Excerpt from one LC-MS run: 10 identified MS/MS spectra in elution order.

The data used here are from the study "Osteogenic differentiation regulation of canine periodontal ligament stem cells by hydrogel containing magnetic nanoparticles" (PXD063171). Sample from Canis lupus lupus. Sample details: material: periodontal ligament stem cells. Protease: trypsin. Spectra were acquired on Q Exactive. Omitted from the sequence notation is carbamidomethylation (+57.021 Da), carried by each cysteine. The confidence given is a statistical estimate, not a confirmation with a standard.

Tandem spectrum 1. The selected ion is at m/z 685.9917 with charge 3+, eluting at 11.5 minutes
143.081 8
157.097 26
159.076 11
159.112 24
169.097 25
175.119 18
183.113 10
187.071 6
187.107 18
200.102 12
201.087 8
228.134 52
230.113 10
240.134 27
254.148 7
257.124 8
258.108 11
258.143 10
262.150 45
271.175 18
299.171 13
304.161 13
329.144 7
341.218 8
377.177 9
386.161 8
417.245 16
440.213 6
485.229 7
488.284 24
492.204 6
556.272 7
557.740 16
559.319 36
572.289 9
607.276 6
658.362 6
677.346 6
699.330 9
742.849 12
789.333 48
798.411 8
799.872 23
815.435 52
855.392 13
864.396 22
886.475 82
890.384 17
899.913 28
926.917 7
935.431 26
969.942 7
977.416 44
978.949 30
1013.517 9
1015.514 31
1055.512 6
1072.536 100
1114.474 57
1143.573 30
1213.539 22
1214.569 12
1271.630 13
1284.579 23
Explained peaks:
175.12 y1
262.15 y2
377.18 y3
492.20 y4
789.33 y7
890.38 y8
977.42 y9
1114.47 y10
557.74 y10++
1213.54 y11
607.28 y11++
1284.58 y12
699.33 y13++
742.85 y14++
799.87 y15++
864.40 y16++
899.91 y17++
935.43 y18++
978.95 y19++
187.11 b2
258.14 b3
855.39 y16-H2O++
926.92 y18-NH3++
969.94 y19-H2O++
169.10 b2-H2O
240.13 b3-H2O
440.21 b5-H2O
159.11 a2
143.08 int AA
159.08 int SA
201.09 int AE
230.11 int SAA
Peptide matches:
1. VSAAENSLAVHSTPAEDDSR: almost certain, 99%
Formula: C83H134N26O35
Calculated monoisotopic mass: 2054.9505 Da
Matched intensity: 49%
Bonds covered: 17 of 19
Order taken from the database: P14-E16
Probable co-eluting peptide: VGAAGEAQQAALER (2+), giving b2 157.10, b3 228.13, b4 299.17, y2 304.16, y3 417.25, y4 488.28, b7 556.27, y5 559.32, y7 815.44, y8 886.48, y9 1015.51, y10 1072.54, y11 1143.57, y13 1271.63

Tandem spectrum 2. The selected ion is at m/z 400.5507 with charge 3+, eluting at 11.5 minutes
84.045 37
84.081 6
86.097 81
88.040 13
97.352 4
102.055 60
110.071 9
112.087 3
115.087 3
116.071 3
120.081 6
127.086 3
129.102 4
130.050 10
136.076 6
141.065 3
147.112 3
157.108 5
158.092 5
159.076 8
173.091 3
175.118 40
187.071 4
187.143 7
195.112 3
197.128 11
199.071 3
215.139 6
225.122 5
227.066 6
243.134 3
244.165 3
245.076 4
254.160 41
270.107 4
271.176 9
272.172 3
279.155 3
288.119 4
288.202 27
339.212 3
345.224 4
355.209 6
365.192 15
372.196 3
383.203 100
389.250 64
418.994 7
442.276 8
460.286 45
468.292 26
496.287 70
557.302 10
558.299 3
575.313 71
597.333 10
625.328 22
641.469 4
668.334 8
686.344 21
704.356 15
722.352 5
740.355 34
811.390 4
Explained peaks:
175.12 y1
288.20 y2
389.25 y3
460.29 y4
575.31 y5
704.36 y6
254.16 b2
383.20 b3
496.29 b4
625.33 b5
740.36 b6
811.39 b7
157.11 y1-H2O
158.09 y1-NH3
271.18 y2-NH3
442.28 y4-H2O
557.30 y5-H2O
279.16 y5-H2O++
686.34 y6-H2O
365.19 b3-H2O
355.21 a3
468.29 a4
597.33 a5
159.08 int DA-CO
173.09 int AT
187.07 int DA
187.14 int TL-CO
197.13 int TL-H2O
215.14 int TL
225.12 int EL-H2O
227.07 int ED-H2O
243.13 int EL
245.08 int ED
270.11 int DAT-H2O
288.12 int DAT
84.05 immonium E-H2O
86.10 immonium L/I
88.04 immonium D
102.06 immonium E
112.09 immonium R-NH3
Peptide matches:
1. RPELEDATLR: almost certain, 99%
Formula: C50H86N16O18
Calculated monoisotopic mass: 1198.6306 Da
Matched intensity: 89%
Bonds covered: 8 of 9
Order taken from the database: R1-P2

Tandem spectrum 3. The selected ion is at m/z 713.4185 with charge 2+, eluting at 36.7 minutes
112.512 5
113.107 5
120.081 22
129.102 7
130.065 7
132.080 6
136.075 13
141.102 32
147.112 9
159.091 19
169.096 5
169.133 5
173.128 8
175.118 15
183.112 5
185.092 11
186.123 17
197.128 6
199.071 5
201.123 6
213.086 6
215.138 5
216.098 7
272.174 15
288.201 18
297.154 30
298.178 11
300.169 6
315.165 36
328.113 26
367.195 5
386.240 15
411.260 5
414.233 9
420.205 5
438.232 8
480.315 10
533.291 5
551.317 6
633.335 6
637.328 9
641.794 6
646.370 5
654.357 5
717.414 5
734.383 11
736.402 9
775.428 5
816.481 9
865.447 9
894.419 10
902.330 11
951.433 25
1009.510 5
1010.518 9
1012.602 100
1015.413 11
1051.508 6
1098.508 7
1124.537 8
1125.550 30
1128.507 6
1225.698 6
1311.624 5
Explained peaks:
147.11 y1
420.21 y4
533.29 y5
646.37 y6
717.41 y7
816.48 y8
1012.60 y10
201.12 b2
315.17 b3
414.23 b4
129.10 y1-H2O
183.11 b2-H2O
297.15 b3-H2O
173.13 a2
386.24 a4
480.32 int PVVAL
Peptide matches:
1. VTNVPVVALLGSEK: almost certain, 99%
Formula: C64H112N16O20
Calculated monoisotopic mass: 1424.8239 Da
Matched intensity: 35%
Bonds covered: 9 of 13
Order taken from the database: V1-T2, P5-V6, G11-E13
Probable co-eluting peptide: IWDSEEILAGYK (2+), giving b2 300.17, y3 367.20, y4 438.23, y5 551.32, y9 1009.51, y10 1124.54

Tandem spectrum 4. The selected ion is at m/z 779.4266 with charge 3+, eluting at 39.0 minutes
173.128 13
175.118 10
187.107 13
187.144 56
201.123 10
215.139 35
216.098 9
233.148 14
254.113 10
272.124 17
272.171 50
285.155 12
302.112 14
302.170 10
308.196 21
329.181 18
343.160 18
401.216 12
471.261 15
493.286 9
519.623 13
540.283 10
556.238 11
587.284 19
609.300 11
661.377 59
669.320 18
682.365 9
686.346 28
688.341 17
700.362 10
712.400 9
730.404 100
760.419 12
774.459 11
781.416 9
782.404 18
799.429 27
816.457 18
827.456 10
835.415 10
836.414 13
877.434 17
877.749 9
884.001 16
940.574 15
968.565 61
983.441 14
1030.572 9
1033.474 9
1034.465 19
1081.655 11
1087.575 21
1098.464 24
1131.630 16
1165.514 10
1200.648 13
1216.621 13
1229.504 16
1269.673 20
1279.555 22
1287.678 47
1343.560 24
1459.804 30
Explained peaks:
233.15 y2
187.11 b2
686.35 b7
799.43 b8
1459.80 b15
730.40 b15++
827.46 b17++
884.00 b18++
215.14 y2-H2O
302.17 y3-H2O
760.42 y15-H2O++
556.24 b6-NH3
669.32 b7-NH3
781.42 b8-H2O
782.40 b8-NH3
285.16 int GNL
308.20 int PPL
471.26 int PPLY
493.29 int PARPA
Peptide matches:
1. VSSQGNLIPARPAPAPPLYSSLT: highly likely, 90%
Formula: C105H170N28O32
Calculated monoisotopic mass: 2335.2536 Da
Matched intensity: 33%
Bonds covered: 7 of 22
Order taken from the database: V1-S2, S3-L7, P9-A15, Y19-S21, L22-T23
Probable co-eluting peptide: TLNMDM[Oxidation]FTWEPR (2+), giving y1 175.12, y2 272.17, b3 329.18, y3 401.22, y5 688.34, y6 835.42

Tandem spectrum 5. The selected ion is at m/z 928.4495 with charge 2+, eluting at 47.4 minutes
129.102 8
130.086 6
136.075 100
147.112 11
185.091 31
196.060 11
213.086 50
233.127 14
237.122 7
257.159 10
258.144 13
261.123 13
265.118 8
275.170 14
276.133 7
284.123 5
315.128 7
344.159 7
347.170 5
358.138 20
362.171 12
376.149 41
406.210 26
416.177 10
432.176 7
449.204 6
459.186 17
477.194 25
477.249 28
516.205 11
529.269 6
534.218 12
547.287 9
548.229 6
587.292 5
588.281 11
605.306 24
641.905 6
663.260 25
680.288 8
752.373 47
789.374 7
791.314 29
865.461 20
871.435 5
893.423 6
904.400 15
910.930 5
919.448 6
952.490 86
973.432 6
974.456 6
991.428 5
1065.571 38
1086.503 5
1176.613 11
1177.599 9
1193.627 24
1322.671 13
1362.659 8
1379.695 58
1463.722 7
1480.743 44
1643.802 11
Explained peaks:
147.11 y1
275.17 y2
406.21 y3
477.25 y4
605.31 y5
752.37 y6
865.46 y7
952.49 y8
1065.57 y9
1193.63 y10
1322.67 y11
1379.70 y12
1480.74 y13
1643.80 y14
213.09 b2
376.15 b3
477.19 b4
534.22 b5
663.26 b6
791.31 b7
904.40 b8
991.43 b9
129.10 y1-H2O
130.09 y1-NH3
257.16 y2-H2O
258.14 y2-NH3
588.28 y5-NH3
1176.61 y10-NH3
1362.66 y12-NH3
1463.72 y13-NH3
358.14 b3-H2O
459.19 b4-H2O
516.21 b5-H2O
973.43 b9-H2O
1086.50 b10-H2O
185.09 a2
449.20 a4
919.45 p-H2O++
233.13 int PY-CO
237.12 int YT-CO
261.12 int PY
265.12 int YT
276.13 int FQ
315.13 int GEQ
344.16 int PYT-H2O
347.17 int FQA
362.17 int PYT
416.18 int TGEQ
548.23 int PYTGE
136.08 immonium Y
Peptide matches:
1. DPYTGEQISLFQAMQK: almost certain, 99%
Formula: C82H126N20O27S
Calculated monoisotopic mass: 1854.8822 Da
Matched intensity: 92%
Bonds covered: 14 of 15
Order taken from the database: D1-P2

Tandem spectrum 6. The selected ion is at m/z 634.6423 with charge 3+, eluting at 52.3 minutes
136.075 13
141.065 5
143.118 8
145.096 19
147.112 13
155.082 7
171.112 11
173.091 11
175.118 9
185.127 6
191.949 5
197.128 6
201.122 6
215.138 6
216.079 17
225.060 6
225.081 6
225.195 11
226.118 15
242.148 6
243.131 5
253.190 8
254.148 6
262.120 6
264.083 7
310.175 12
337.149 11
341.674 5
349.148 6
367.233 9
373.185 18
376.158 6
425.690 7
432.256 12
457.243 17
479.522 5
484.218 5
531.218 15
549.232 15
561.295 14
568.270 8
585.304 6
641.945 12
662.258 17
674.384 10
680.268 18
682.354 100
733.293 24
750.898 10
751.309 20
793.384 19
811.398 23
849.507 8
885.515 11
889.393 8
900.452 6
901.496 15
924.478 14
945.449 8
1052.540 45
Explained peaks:
147.11 y1
310.18 y2
457.24 y3
585.30 y4
682.35 y5
811.40 y6
924.48 y7
1052.54 y9
173.09 b2
549.23 b6
680.27 b7
751.31 b8
568.27 y4-NH3
793.38 y6-H2O
155.08 b2-H2O
531.22 b6-H2O
662.26 b7-H2O
733.29 b8-H2O
889.39 b10-H2O
145.10 a2
143.12 int AV-CO
171.11 int AV
185.13 int AL
215.14 int LE-CO
226.12 int PQ
242.15 int GAL
243.13 int LE
262.12 int GGF
373.19 int PQF
136.08 immonium Y
Peptide matches:
1. TADGGFMAVGALEPQFYK: almost certain, 99%
Formula: C87H128N20O26S
Calculated monoisotopic mass: 1900.9029 Da
Matched intensity: 67%
Bonds covered: 12 of 17
Order taken from the database: T1-A2, D3-F6, G10-A11

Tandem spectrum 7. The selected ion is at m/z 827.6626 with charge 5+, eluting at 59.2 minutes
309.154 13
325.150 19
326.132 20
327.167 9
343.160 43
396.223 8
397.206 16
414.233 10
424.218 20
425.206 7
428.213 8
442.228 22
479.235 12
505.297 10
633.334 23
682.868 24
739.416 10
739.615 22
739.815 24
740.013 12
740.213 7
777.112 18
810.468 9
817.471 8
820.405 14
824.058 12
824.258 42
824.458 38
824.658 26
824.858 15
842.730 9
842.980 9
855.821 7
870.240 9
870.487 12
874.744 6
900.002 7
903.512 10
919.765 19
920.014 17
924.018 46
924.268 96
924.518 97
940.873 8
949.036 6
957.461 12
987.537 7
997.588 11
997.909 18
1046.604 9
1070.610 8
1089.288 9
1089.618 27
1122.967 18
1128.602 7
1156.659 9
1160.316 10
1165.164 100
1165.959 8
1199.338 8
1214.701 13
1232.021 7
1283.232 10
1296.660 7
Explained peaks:
505.30 y5
820.41 y8
957.46 y9
479.24 y9++
1165.16 y22++
777.11 y22+++
1214.70 y23++
1283.23 y24++
855.82 y24+++
940.87 y27+++
1046.60 y30+++
1089.29 y32+++
1122.97 y33+++
1199.34 y35+++
343.16 b3
442.23 b4
1156.66 y22-NH3++
325.15 b3-H2O
326.13 b3-NH3
424.22 b4-H2O
425.21 b4-NH3
1296.66 b13-H2O
414.23 a4
824.06 p-H2O^5
824.26 p-NH3^5
309.15 int PTQ-H2O
327.17 int PTQ
428.21 int PTQT
824.46 p-NH3^5 isotope
824.66 p-NH3^5 2nd isotope
824.86 p-NH3^5 3rd isotope
1089.62 y32+++ isotope
Peptide matches:
1. QVDVPTQTGAFGILAAHVPTLQVLRPGLVVVHAEDGTISK: highly likely, 90%
Formula: C186H305N51O55
Calculated monoisotopic mass: 4133.2637 Da
Matched intensity: 51%
Bonds covered: 13 of 39
Order taken from the database: Q1-D3, T6-Q7, G9-A10, F11-I13, L14-A16, P19-V31, A33-D35, G36-K40

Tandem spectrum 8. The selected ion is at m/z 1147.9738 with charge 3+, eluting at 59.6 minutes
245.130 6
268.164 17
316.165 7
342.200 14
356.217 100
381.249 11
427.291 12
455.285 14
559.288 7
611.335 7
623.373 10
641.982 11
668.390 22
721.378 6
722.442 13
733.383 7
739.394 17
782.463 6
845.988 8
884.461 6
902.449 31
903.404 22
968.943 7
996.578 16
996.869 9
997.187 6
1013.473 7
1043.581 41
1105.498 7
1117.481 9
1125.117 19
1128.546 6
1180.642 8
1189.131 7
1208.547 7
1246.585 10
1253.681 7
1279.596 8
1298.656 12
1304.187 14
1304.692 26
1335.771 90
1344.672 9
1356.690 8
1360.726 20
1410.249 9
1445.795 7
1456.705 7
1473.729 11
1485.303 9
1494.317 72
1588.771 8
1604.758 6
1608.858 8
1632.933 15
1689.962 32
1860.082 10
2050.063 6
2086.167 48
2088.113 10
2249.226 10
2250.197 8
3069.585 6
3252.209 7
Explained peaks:
996.58 y10
1335.77 y13
668.39 y13++
1632.93 y16
1689.96 y17
1860.08 y19
2086.17 y21
1043.58 y21++
2249.23 y22
1125.12 y22++
1189.13 y23++
1253.68 y24++
1304.19 y25++
1360.73 y26++
1410.25 y27++
1445.80 y28++
1494.32 y29++
356.22 b3
455.29 b4
623.37 b6
722.44 b7
1180.64 y23-NH3++
1485.30 y29-H2O++
427.29 a4
268.16 int VPA
342.20 int LEV
381.25 int PAVL
611.34 int PAVLTE
1304.69 y25++ isotope
Peptide matches:
1. LLEVPAVLTEQYPEGLGPTVPELGAQGLRPVAK: highly likely, 90%
Formula: C157H257N39O47
Calculated monoisotopic mass: 3440.8919 Da
Matched intensity: 68%
Bonds covered: 15 of 32
Order taken from the database: L1-E3, P13-E14, G15-L16, P18-V20, P21-L23, G24-K33

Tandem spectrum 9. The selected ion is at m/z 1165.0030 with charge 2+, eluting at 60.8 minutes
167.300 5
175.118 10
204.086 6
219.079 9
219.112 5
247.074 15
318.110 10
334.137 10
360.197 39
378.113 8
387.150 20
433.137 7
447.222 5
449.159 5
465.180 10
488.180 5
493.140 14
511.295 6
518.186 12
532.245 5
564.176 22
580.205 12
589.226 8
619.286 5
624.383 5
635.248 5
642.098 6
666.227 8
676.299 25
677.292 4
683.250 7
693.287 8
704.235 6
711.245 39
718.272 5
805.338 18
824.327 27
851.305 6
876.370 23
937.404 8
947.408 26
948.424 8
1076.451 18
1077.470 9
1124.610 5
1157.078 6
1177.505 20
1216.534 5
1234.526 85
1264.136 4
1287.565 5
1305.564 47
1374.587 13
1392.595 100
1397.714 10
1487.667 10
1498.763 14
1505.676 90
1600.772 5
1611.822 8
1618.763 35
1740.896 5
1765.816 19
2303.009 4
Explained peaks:
175.12 y1
360.20 y4
532.25 y6
676.30 y8
805.34 y9
876.37 y10
947.41 y11
1076.45 y12
1177.51 y13
1234.53 y14
1305.56 y15
1392.60 y16
1505.68 y17
1618.76 y18
1765.82 y19
247.07 b2
378.11 b3
493.14 b4
564.18 b5
711.25 b6
824.33 b7
937.40 b8
1287.57 y15-H2O
1374.59 y16-H2O
1487.67 y17-H2O
1077.47 b10-H2O
219.08 a2
683.25 a6
219.11 int AF
318.11 int MDA
334.14 int DAF
447.22 int DAFI
465.18 int MDAF
Peptide matches:
1. DMMDAFILSAGTEAAEGSGDGGAR: almost certain, 99%
Formula: C94H149N27O38S2
Calculated monoisotopic mass: 2327.9998 Da
Matched intensity: 78%
Bonds covered: 18 of 23
Order taken from the database: D1-M2, G17-S18, G19-D20, G21-A23

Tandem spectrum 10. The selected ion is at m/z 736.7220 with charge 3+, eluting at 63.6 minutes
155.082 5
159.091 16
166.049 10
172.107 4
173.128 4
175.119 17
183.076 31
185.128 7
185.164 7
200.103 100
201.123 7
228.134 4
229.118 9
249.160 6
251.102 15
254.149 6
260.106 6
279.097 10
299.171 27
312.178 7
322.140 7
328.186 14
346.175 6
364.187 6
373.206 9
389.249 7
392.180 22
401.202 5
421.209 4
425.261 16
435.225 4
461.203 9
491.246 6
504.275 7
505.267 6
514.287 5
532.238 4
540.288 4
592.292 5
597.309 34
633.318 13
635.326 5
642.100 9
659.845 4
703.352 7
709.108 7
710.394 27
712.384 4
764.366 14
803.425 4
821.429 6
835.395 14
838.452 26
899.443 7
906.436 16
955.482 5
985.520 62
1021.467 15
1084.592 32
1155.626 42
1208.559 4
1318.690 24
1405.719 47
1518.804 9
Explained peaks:
175.12 y1
312.18 y2
425.26 y3
540.29 y4
597.31 y5
710.39 y6
838.45 y7
985.52 y8
1084.59 y9
1155.63 y10
1318.69 y11
659.85 y11++
1405.72 y12
1518.80 y13
200.10 b2
299.17 b3
803.43 b7
821.43 y7-NH3
183.08 b2-NH3
172.11 a2
173.13 int LS-CO
201.12 int LS
228.13 int QV
229.12 int LD
251.10 int SY
279.10 int DY
322.14 int SYA
328.19 int VLD
346.18 int YLS-H2O
364.19 int YLS
392.18 int LDY
421.21 int SYAV
435.23 int LSYA
491.25 int VLDY
505.27 int LDYL
Peptide matches:
1. AQVLDYLSYAVFQLGDLHR: almost certain, 99%
Formula: C102H154N26O29
Calculated monoisotopic mass: 2207.1375 Da
Matched intensity: 74%
Bonds covered: 15 of 18
Order taken from the database: A1-Q2, L4-Y6